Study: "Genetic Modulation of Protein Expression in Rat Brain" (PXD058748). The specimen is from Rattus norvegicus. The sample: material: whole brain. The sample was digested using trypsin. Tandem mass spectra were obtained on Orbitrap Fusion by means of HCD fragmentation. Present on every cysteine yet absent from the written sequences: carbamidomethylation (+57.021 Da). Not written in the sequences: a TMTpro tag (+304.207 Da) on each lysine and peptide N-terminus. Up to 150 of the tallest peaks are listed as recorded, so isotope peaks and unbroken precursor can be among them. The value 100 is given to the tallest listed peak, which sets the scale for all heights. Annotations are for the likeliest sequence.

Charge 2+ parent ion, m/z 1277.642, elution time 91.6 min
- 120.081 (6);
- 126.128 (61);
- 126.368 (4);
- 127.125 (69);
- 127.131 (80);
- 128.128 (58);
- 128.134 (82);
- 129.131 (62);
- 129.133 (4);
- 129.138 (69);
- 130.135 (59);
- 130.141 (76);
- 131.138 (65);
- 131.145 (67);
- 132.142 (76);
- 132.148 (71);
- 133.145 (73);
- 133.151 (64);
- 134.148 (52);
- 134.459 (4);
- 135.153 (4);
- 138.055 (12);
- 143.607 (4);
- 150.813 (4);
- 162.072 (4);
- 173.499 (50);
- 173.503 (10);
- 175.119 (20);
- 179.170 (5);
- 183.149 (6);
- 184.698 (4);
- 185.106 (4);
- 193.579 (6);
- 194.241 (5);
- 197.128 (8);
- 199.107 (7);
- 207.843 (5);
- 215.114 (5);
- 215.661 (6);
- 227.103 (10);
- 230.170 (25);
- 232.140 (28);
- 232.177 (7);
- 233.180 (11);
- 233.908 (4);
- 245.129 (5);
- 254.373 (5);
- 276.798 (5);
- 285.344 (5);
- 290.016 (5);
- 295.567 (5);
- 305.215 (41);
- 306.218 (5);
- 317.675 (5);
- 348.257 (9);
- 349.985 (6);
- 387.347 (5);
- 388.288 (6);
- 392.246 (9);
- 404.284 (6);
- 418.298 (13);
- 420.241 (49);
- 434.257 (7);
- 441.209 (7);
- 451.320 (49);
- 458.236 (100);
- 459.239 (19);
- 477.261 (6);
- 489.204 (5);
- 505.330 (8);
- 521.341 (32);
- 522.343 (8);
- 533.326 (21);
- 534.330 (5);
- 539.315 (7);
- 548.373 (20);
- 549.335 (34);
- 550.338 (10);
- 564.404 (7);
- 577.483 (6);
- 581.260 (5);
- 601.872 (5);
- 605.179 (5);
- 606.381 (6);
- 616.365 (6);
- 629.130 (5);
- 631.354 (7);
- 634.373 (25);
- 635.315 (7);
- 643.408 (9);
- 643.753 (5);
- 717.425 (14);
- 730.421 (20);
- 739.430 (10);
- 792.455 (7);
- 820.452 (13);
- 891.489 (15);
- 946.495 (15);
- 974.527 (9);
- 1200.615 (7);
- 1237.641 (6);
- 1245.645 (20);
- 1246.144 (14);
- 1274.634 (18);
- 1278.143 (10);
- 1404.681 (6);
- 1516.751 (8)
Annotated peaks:
  175.119 y1+ +R
  232.140 y2+ +G
  631.354 y6+
  730.421 y7+ +V
  946.495 y9+ +TD
  1274.634 y13+
  1516.751 y15+ +LE
  420.241 b1+ +D
  533.326 b2+ +I
  634.373 b3+ +T
  820.452 b4+ +W
  891.489 b5+ +A
  215.114 y2-NH3+
  616.365 b3-H2O+
  974.527 b6-CH4SO+
  392.246 a1+
  505.330 a2+
  606.381 a3+
  792.455 a4+
  1245.645 parent-CH4SO++
  305.215 intact tag
  126.128 reporter
  127.125 reporter
  127.131 reporter
  128.128 reporter
  128.134 reporter
  129.131 reporter
  129.133 reporter
  129.138 reporter
  130.135 reporter
  130.141 reporter
  131.138 reporter
  131.145 reporter
  132.142 reporter
  132.148 reporter
  133.145 reporter
  133.151 reporter
  134.148 reporter
  135.153 reporter
  306.218 intact tag iso1
  534.330 b2+ iso1
  1246.144 parent-CH4SO++ iso1
Call: DITWAM(ox)LEAGAETDVVNSVGR 99%
Modified residues: oxidation on M6
Elemental formula: C103[13C]7H177N27[15N]2O38S
Explained intensity: 67%
Backbone bonds with an ion: 12 of 20
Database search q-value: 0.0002
Protein: Ankyrin repeat and MYND domain containing 2 (Ankmy2, A0ABK0LW01)
Protein's organism: Rattus norvegicus